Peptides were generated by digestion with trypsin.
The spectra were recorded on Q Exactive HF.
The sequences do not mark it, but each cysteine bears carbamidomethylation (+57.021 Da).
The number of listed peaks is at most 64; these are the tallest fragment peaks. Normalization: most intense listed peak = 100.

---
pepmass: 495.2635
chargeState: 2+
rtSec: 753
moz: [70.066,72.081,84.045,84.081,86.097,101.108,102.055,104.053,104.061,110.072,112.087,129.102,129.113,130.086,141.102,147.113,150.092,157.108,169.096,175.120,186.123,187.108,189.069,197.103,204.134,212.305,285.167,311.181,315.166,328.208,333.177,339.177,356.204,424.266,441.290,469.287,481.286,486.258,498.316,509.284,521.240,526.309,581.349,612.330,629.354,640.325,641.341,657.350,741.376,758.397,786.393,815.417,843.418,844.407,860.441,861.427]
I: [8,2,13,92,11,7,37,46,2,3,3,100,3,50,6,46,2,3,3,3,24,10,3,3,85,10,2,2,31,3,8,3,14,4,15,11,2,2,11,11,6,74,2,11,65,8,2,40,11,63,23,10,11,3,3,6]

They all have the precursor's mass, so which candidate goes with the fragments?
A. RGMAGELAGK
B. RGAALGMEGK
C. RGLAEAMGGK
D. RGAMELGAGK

Candidate B. How many b and y ions does each candidate match? 4 for A, 11 for B, 4 for C and 5 for D.

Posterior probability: 0.99
Peak labels:
- 84.045: imm(E-H2O)
- 84.081: imm(K-NH3)
- 86.097: imm(L/I)
- 101.108: imm(K)
- 102.055: imm(E)
- 104.053: imm(M)
- 112.087: imm(R-NH3)
- 129.102: y1-H2O
- 129.113: a1
- 130.086: y1-NH3
- 147.113: y1
- 186.123: y2-H2O
- 187.108: y2-NH3
- 189.069: internal GM
- 197.103: b2-NH3
- 204.134: y2
- 285.167: b3
- 315.166: y3-H2O
- 328.208: a4
- 333.177: y3
- 339.177: b4-NH3
- 356.204: b4
- 441.290: a5
- 469.287: b5
- 486.258: prec-H2O(2+)
- 498.316: a6
- 509.284: b6-NH3
- 521.240: y5
- 526.309: b6
- 629.354: a7
- 640.325: b7-NH3
- 657.350: b7
- 758.397: a8
- 786.393: b8
- 815.417: a9
- 843.418: b9